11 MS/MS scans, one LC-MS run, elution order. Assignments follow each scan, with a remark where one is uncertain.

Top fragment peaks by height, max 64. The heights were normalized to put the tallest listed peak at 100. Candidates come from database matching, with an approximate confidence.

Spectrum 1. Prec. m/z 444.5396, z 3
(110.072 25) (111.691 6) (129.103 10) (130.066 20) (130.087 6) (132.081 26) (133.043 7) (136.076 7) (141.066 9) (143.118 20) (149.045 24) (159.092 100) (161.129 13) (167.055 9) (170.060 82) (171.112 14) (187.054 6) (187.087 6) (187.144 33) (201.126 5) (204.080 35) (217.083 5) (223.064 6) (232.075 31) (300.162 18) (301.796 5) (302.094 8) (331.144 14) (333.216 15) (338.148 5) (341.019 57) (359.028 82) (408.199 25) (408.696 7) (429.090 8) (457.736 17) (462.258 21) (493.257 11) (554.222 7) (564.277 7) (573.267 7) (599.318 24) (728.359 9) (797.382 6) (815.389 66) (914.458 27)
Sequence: unknown
Precursor neutral mass: 1330.597 Da

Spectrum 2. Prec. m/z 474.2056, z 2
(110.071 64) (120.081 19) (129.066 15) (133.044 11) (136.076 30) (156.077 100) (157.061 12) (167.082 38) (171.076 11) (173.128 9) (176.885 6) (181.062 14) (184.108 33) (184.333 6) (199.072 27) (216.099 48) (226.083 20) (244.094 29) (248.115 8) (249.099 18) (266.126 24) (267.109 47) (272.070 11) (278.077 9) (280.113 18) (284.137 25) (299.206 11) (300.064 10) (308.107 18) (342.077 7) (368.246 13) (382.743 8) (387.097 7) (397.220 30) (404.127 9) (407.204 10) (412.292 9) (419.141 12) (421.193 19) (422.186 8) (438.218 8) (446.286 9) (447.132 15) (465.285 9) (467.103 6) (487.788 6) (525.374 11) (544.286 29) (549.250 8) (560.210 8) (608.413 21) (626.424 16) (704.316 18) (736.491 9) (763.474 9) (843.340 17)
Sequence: NEC[+57.0215]FLQH [0.98]
Modifications: carbamidomethylation on C3 | Monoisotopic mass: 946.3967 Da | Precursor neutral mass: 946.397 Da | Termini: one end was not made by the enzyme
Annotated peaks: 156.08 -> y1, 284.14 -> y2, 397.22 -> y3, 544.29 -> y4, 704.32 -> y5, 244.09 -> b2, 404.13 -> b3, 266.13 -> y2-H2O, 267.11 -> y2-NH3, 226.08 -> b2-H2O, 387.10 -> b3-NH3, 216.10 -> a2, 280.11 -> int. C[+57.0215]F-CO, 308.11 -> int. C[+57.0215]F, 421.19 -> int. C[+57.0215]FL, 549.25 -> int. C[+57.0215]FLQ, 110.07 -> imm(H), 120.08 -> imm(F), 133.04 -> imm(C(cam))

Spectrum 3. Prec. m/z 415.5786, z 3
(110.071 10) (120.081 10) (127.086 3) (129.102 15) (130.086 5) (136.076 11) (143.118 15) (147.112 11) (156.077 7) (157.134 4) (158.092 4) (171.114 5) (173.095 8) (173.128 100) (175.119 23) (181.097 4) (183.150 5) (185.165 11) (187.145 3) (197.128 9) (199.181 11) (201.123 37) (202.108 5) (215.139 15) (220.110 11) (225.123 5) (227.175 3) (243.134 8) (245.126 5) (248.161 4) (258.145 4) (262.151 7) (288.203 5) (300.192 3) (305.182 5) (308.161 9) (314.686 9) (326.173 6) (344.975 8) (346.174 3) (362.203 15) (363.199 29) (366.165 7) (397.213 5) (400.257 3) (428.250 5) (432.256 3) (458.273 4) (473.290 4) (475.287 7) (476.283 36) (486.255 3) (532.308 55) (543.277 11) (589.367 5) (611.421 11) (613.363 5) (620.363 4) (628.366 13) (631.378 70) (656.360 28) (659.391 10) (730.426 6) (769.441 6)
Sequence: VE[+14.0157]KDGLILTSR [0.80]; VEK[+14.0157]DGLILTSR [0.05]; another sequence or form [0.15]
These differ only in where the modification sits.
Precursor neutral mass: 1243.714 Da
Annotated peaks, taking the likeliest candidate: 175.12 -> y1, 262.15 -> y2, 363.20 -> y3, 476.28 -> y4, 589.37 -> y5, 243.13 -> b2, 486.26 -> b4, 543.28 -> b5, 656.36 -> b6, 769.44 -> b7, 158.09 -> y1-NH3, 245.13 -> y2-NH3, 346.17 -> y3-NH3, 173.10 -> y3-H2O++, 458.27 -> y4-H2O, 225.12 -> b2-H2O, 215.14 -> a2, 628.37 -> a6

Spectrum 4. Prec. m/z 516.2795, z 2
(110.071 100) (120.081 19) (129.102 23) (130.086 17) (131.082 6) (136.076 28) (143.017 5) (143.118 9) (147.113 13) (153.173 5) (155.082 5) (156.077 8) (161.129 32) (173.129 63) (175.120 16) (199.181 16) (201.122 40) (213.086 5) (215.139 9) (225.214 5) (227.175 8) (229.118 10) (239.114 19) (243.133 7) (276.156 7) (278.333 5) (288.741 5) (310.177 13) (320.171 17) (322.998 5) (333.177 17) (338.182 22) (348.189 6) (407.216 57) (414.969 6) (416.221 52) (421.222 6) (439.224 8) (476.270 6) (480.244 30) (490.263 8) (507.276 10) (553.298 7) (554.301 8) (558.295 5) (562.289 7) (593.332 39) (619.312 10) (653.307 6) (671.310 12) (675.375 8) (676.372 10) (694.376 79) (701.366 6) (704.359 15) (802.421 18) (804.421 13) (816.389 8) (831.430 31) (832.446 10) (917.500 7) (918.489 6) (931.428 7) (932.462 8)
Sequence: not identified
Precursor neutral mass: 1030.544 Da

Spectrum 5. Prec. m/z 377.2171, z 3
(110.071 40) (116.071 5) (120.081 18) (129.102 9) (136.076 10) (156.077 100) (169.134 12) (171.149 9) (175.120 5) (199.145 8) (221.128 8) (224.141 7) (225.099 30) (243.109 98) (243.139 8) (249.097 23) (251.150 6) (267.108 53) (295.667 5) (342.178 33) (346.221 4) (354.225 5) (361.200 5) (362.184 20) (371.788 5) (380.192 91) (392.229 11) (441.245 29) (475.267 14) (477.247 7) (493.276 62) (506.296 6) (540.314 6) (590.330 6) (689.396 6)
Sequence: EHIIPVVVSH [0.99]
Modifications: none | Monoisotopic mass: 1128.6291 Da | Precursor neutral mass: 1128.629 Da | Termini: one end was not made by the enzyme
Annotated peaks: 156.08 -> y1, 243.11 -> y2, 342.18 -> y3, 441.25 -> y4, 221.13 -> y4++, 540.31 -> y5, 267.11 -> b2, 380.19 -> b3, 493.28 -> b4, 590.33 -> b5, 295.67 -> b5++, 689.40 -> b6, 225.10 -> y2-H2O, 249.10 -> b2-H2O, 362.18 -> b3-H2O, 475.27 -> b4-H2O, 171.15 -> int. VV-CO, 199.15 -> int. VV, 251.15 -> int. HI, 110.07 -> imm(H)

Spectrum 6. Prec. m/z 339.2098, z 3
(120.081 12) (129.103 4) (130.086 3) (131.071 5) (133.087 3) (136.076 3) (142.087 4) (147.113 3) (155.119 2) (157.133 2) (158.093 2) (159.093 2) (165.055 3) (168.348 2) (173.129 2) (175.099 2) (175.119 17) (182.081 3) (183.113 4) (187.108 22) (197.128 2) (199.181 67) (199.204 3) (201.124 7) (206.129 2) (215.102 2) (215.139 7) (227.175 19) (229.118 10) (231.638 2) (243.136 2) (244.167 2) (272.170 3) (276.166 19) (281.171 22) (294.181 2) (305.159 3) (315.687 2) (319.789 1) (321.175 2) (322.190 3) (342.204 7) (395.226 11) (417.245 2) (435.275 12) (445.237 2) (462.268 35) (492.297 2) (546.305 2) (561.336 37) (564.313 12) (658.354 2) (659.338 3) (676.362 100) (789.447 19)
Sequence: ILLDVK[+58.0055]TR [0.75]; another sequence or form [0.25]
Precursor neutral mass: 1014.608 Da
Annotated peaks: 175.12 -> y1, 276.17 -> y2, 462.27 -> y3, 231.64 -> y3++, 561.34 -> y4, 281.17 -> y4++, 676.36 -> y5, 789.45 -> y6, 395.23 -> y6++, 227.18 -> b2, 158.09 -> y1-NH3, 445.24 -> y3-NH3, 658.35 -> y5-H2O, 659.34 -> y5-NH3, 199.18 -> a2, 187.11 -> int. DV-CO, 201.12 -> int. LD-CO, 215.10 -> int. DV, 229.12 -> int. LD, 342.20 -> int. LLD

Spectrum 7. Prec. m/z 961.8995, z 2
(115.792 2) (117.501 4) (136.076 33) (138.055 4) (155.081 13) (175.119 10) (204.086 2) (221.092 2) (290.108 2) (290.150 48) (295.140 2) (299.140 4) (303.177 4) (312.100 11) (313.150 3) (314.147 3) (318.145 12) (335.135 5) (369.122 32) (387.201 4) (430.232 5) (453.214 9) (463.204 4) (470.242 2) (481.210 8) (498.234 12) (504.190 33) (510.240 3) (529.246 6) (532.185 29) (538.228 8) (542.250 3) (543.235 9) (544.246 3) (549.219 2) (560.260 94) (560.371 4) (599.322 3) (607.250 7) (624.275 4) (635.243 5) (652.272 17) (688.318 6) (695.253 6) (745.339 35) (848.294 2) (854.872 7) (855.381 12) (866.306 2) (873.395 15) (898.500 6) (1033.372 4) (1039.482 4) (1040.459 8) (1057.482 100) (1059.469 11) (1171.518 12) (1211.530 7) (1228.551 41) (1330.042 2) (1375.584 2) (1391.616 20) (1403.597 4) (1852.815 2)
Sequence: C[+39.9949]APGYYGNPSQGQPC[+57.0215]QR [0.75]; another sequence or form [0.25]
Precursor neutral mass: 1921.784 Da
Annotated peaks: 175.12 -> y1, 303.18 -> y2, 463.20 -> y3, 560.26 -> y4, 688.32 -> y5, 745.34 -> y6, 873.40 -> y7, 1057.48 -> y9, 529.25 -> y9++, 1171.52 -> y10, 1228.55 -> y11, 1391.62 -> y12, 854.87 -> y15++, 312.10 -> b3, 369.12 -> b4, 532.19 -> b5, 695.25 -> b6, 866.31 -> b8, 542.25 -> y4-H2O, 543.24 -> y4-NH3, 1039.48 -> y9-H2O, 1040.46 -> y9-NH3, 1211.53 -> y11-NH3, 848.29 -> b8-H2O, 1033.37 -> b10-NH3, 504.19 -> a5, 155.08 -> int. PG, 221.09 -> int. GY, 295.14 -> int. PSQ-H2O, 313.15 -> int. PSQ, 314.15 -> int. QGQ, 318.15 -> int. PGY, 335.14 -> int. YGN, 481.21 -> int. PGYY, 538.23 -> int. PGYYG, 652.27 -> int. PGYYGN, 136.08 -> imm(Y), 855.38 -> y15++ isotope

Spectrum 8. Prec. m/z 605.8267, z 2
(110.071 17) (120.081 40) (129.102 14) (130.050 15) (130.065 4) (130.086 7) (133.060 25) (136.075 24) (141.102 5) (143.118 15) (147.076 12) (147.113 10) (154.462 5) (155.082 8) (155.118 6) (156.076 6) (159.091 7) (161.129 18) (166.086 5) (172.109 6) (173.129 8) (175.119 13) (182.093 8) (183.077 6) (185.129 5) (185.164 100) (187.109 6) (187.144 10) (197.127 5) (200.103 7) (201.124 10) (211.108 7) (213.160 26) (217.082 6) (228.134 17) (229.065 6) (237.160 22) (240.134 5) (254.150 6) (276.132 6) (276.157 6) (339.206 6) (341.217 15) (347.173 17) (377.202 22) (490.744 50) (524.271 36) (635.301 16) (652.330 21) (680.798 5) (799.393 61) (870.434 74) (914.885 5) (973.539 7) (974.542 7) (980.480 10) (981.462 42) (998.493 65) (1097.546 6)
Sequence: unknown
Precursor neutral mass: 1209.639 Da

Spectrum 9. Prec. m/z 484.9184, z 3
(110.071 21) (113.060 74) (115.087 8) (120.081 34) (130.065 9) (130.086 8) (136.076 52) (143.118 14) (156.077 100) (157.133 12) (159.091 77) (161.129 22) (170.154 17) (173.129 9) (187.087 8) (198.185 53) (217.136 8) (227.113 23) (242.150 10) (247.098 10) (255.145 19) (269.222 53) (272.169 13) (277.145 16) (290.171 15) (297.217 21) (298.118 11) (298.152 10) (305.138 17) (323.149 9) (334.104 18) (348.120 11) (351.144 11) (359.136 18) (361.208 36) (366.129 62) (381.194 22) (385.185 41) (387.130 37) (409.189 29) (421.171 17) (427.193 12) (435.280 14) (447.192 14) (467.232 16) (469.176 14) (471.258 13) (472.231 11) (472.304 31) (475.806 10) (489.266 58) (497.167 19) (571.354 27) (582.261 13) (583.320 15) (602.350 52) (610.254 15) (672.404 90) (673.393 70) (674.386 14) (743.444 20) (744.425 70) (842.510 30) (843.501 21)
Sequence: YSDMIVAAIQAEK[+14.0157] [0.75]; YSDMIVAAIQAE[+14.0157]K [0.10]
These differ only in where the modification sits.
Precursor neutral mass: 1451.733 Da
Annotated peaks, taking the likeliest candidate: 161.13 -> y1, 290.17 -> y2, 361.21 -> y3, 489.27 -> y4, 602.35 -> y5, 673.39 -> y6, 744.43 -> y7, 843.50 -> y8, 366.13 -> b3, 497.17 -> b4, 610.25 -> b5, 143.12 -> y1-H2O, 471.26 -> y4-H2O, 348.12 -> b3-H2O, 469.18 -> a4, 582.26 -> a5, 242.15 -> int. VAA, 334.10 -> int. SDM, 447.19 -> int. SDMI, 136.08 -> imm(Y)

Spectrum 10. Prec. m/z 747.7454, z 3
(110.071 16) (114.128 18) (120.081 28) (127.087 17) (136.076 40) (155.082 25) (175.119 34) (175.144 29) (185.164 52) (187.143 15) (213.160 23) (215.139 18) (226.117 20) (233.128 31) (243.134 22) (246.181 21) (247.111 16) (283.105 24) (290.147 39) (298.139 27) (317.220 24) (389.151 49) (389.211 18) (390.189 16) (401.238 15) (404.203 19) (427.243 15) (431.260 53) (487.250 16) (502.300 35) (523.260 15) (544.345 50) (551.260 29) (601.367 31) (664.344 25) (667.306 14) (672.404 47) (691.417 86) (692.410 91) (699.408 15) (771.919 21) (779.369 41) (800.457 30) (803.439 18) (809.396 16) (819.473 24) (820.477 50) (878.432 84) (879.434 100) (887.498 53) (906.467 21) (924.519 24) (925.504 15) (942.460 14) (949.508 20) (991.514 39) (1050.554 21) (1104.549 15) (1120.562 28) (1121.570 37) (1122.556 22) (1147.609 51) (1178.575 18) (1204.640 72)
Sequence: VISTAK[+27.9949]APGAIGPYSQAVLVDR [0.85]; another sequence or form [0.15]
Modifications: formylation on K6 | Monoisotopic mass: 2240.2165 Da | Precursor neutral mass: 2240.214 Da
Annotated peaks: 175.12 -> y1, 290.15 -> y2, 389.21 -> y3, 502.30 -> y4, 601.37 -> y5, 672.40 -> y6, 800.46 -> y7, 887.50 -> y8, 1050.55 -> y9, 1147.61 -> y10, 1204.64 -> y11, 771.92 -> y15++, 213.16 -> b2, 401.24 -> b4, 699.41 -> b7, 427.24 -> b9++, 924.52 -> b10, 185.16 -> a2, 226.12 -> int. APG, 136.08 -> imm(Y)

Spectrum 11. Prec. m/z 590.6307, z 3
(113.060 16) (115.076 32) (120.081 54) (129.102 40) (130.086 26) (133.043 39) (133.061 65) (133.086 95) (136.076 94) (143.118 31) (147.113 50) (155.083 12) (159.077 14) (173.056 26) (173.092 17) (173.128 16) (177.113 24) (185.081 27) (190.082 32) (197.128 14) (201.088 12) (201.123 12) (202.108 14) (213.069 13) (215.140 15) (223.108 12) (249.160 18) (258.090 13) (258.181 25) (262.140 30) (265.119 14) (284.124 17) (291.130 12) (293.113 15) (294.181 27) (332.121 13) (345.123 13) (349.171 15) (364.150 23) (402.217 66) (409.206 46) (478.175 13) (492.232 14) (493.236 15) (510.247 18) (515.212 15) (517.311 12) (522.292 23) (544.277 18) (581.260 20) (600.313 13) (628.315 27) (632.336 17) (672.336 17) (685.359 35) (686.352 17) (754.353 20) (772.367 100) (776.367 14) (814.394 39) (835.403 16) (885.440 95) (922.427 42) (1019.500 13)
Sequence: K[+14.0157]MGAPESGLAEYLFDK [0.85]; another sequence or form [0.15]
Modifications: methylation on K1 | Monoisotopic mass: 1768.8706 Da | Precursor neutral mass: 1768.870 Da
Annotated peaks: 147.11 -> y1, 262.14 -> y2, 409.21 -> y3, 522.29 -> y4, 685.36 -> y5, 814.39 -> y6, 402.22 -> b4, 628.32 -> b6, 772.37 -> b8, 885.44 -> b9, 129.10 -> y1-H2O, 130.09 -> y1-NH3, 349.17 -> b7-H2O++, 754.35 -> b8-H2O, 672.34 -> b13-H2O++, 173.09 -> int. AE-CO, 201.09 -> int. AE, 265.12 -> int. EY-CO, 293.11 -> int. EY, 364.15 -> int. AEY, 120.08 -> imm(F), 136.08 -> imm(Y)

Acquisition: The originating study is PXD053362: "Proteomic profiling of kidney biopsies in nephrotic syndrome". The sample was prepared from Homo sapiens. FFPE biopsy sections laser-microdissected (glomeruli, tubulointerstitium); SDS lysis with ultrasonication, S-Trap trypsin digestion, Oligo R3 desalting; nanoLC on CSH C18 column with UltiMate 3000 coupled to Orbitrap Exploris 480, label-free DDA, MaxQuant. The sample: material: laser-microdissected kidney biopsy tissue (FFPE); clinical group: idiopathic nephrotic syndrome. Proteins were proteolysed with trypsin. Spectra from Orbitrap Exploris 480, fragmentation method HCD.